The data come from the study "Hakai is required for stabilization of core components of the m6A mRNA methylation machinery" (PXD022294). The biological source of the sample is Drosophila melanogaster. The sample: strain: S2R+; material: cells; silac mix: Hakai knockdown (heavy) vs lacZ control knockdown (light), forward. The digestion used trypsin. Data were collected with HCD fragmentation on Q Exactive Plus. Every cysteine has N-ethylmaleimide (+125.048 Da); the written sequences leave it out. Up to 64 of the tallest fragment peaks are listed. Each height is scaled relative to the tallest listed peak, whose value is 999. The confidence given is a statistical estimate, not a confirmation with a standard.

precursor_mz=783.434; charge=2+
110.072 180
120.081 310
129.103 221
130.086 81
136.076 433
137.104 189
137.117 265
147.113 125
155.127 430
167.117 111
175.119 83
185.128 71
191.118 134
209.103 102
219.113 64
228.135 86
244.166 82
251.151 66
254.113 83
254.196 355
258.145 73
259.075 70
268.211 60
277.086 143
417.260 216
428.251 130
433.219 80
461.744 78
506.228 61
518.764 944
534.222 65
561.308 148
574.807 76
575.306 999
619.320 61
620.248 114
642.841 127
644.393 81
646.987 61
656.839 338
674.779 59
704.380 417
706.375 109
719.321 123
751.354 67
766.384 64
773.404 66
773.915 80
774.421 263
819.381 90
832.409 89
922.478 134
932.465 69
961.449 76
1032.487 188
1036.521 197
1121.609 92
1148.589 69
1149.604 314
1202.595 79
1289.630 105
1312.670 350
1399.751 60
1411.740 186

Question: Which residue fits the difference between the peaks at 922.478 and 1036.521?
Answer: A residue mass of 114.043, that of asparagine (N), matches the observed gap of 114.043.

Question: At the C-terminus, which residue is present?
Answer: Lysine, symbol K.

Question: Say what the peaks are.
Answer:
- y1+, 155.127
- y2+, 254.196
- y3+, 417.260
- y5+, 644.393
- y12+, 1399.751
- b3+, 433.219
- b5+, 619.320
- b6+, 766.384
- b8+, 922.478
- b8++, 461.744
- b9+, 1036.521
- b9++, 518.764
- b10+, 1149.604
- b10++, 575.306
- b11+, 1312.670
- b11++, 656.839
- b12+, 1411.740
- b12++, 706.375
- y1-H2O+, 137.117
- a10+, 1121.609
- parent-H2O++, 774.421
- internal NL, 228.135
- imm H, 110.072
- imm F, 120.081
- imm Y, 136.076

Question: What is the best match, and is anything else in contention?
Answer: R[+10.0083]HESVFGVNLYVK[+8.0142]
Estimated confidence: 0.99

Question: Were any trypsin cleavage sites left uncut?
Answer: Count: 0.